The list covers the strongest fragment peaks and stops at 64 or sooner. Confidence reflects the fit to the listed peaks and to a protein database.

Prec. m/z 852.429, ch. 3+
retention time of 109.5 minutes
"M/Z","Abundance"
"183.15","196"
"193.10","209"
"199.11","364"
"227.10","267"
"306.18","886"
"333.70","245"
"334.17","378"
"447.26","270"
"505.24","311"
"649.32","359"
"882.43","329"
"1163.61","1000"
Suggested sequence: [+57.0215]-YILSDSSPVPEFPLAYLTSENR, 0.40
Observed mass: 2554.265 Da
Ions assigned: [(1163.61, "y10"), (306.18, "a2"), (334.17, "b2"), (199.11, "internal PE-CO"), (649.32, "b5"), (882.43, "y7"), (505.24, "y4"), (447.26, "b3"), (227.10, "internal PE"), (193.10, "a1")]

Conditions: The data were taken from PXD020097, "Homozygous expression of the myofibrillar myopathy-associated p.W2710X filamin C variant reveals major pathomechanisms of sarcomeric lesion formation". The specimen is from Mus musculus. Sample details: material: soleus muscle fiber sarcoplasm, laser-microdissected; extract: tryptic digest. Digestion was done with trypsin. Measurements were performed with Q Exactive as the instrument.